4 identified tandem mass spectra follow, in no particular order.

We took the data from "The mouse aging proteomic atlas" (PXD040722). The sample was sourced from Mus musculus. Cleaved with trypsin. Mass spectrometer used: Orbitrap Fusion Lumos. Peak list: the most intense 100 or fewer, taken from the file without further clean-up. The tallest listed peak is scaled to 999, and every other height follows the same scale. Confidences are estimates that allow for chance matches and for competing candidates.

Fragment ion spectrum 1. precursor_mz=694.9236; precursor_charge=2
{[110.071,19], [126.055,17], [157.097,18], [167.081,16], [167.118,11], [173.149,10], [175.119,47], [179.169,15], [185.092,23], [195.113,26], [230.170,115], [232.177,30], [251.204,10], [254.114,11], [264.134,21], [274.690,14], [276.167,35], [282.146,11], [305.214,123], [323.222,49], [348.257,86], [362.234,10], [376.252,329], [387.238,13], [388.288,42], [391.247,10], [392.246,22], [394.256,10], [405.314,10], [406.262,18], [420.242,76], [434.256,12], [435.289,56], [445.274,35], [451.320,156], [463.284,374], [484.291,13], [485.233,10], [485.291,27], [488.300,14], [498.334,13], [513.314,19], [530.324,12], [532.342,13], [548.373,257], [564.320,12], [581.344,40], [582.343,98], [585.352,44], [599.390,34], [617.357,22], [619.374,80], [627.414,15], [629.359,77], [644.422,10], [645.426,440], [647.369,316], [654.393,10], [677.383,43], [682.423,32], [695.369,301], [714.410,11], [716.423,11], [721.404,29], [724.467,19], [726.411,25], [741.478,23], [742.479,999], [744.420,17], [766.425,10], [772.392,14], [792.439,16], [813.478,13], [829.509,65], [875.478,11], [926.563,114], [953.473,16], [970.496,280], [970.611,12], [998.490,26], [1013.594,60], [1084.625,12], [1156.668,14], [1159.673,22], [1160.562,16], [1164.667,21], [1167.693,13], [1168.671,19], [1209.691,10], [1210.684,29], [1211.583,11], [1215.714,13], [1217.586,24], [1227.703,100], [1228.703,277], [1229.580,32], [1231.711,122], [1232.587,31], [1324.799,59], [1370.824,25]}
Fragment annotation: y1 at 451.320, y2 at 548.373, y3 at 645.426, y4 at 742.479, y5 at 829.509, y6 at 926.563, y7 at 1013.594, b1 at 376.252, b2 at 463.284, b4 at 647.369, b5 at 744.420, y3-H2O at 627.414, y4-H2O at 724.467, b2-H2O at 445.274, b4-H2O at 629.359, b5-H2O at 726.411, a1 at 348.257, a2 at 435.289, a3 at 532.342, a4 at 619.374, a5 at 716.423, internal SP-CO at 157.097, internal SP-H2O at 167.081, internal PP-CO at 167.118, internal SP at 185.092, internal PP at 195.113, internal PSP-H2O at 264.134, internal PSP at 282.146, cleaved tag at 305.214
Possible peptides:
- (tmtpro)-ASPSPPPK(tmtpro) - 99%
Elemental formula: C51[13C]14H107N11[15N]4O17

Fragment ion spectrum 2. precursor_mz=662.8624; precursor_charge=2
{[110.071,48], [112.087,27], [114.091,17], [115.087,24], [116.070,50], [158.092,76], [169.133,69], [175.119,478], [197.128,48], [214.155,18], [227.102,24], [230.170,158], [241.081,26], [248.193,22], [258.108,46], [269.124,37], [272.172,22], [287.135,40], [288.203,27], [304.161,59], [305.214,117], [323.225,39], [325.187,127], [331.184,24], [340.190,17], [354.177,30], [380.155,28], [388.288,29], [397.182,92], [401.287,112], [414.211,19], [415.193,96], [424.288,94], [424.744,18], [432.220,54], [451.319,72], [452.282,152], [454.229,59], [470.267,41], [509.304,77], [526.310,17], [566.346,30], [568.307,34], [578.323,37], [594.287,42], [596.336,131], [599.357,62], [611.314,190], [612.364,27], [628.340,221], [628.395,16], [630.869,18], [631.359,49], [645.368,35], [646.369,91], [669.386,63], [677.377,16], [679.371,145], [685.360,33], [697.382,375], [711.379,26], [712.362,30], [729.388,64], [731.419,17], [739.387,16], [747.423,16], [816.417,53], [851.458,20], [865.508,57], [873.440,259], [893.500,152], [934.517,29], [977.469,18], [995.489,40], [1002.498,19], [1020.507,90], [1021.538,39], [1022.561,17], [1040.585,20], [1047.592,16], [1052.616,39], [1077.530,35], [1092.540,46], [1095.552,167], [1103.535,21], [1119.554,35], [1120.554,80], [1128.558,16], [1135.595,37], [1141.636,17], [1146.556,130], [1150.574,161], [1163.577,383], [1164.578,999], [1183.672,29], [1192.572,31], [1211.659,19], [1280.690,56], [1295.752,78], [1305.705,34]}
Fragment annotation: y1 at 175.119, y2 at 304.161, y3 at 432.220, y5 at 628.340, y6 at 729.388, y7 at 816.417, y8 at 873.440, b1 at 452.282, b2 at 509.304, b3 at 596.336, b4 at 697.382, b6 at 893.500, y1-NH3 at 158.092, y2-NH3 at 287.135, y3-H2O at 414.211, y3-NH3 at 415.193, y5-NH3 at 611.314, y6-H2O at 711.379, y6-NH3 at 712.362, b3-H2O at 578.323, b4-H2O at 679.371, a1 at 424.288, a4 at 669.386, a6 at 865.508, internal PVQ at 325.187, internal PVQE at 454.229, R-NH3 immonium at 112.087, cleaved tag at 305.214
Possible peptides:
- (tmtpro)-FGSTPVQER - 99%
Elemental formula: C52[13C]7H94N14[15N]2O18

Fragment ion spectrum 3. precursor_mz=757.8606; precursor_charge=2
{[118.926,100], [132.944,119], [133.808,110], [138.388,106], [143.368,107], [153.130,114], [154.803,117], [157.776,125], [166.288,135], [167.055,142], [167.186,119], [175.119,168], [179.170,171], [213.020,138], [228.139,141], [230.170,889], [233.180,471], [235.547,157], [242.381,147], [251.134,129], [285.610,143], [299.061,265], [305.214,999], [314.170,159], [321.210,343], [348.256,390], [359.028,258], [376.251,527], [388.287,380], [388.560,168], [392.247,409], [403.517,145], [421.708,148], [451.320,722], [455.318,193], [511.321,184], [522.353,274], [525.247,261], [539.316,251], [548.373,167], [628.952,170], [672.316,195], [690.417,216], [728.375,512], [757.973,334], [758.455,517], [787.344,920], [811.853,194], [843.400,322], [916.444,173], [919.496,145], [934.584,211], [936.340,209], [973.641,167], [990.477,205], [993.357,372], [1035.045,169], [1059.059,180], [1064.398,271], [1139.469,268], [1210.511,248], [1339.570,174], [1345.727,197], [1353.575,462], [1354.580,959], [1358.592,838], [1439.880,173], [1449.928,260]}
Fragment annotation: y1 at 451.320, y2 at 522.353, y4 at 728.375, y5 at 843.400, y6 at 990.477, y7 at 1139.469, b1 at 376.251, b2 at 525.247, b3 at 672.316, b4 at 787.344, b5 at 936.340, b6 at 993.357, b7 at 1064.398, a1 at 348.256, cleaved tag at 305.214
Possible peptides:
- [+304.2071]-AC[+45.9877]FDC[+45.9877]GAK[+304.2071] - 90%

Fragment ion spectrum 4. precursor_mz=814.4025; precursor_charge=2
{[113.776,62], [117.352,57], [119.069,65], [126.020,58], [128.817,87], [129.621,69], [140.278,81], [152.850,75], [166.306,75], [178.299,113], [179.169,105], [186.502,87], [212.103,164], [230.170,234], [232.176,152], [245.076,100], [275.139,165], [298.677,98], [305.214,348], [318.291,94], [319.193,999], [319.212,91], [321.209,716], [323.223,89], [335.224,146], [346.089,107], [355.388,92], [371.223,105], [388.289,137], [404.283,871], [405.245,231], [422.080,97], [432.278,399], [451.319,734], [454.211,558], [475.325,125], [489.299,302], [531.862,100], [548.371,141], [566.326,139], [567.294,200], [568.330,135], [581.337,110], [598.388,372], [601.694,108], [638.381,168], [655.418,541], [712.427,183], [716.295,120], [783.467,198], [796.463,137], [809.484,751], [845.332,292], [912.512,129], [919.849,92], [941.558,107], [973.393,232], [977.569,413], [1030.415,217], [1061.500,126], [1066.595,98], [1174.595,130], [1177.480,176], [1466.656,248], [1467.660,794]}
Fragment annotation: y1 at 451.319, y2 at 598.388, y4 at 783.467, y5 at 912.512, y6 at 1061.500, y7 at 1174.595, b1 at 454.211, b2 at 567.294, b3 at 716.295, b4 at 845.332, b5 at 973.393, b6 at 1030.415, b7 at 1177.480, y3-NH3 at 638.381, cleaved tag at 305.214
Possible peptides:
- [+304.2071]-C[+45.9877]IC[+45.9877]EQGFK[+304.2071] - 90%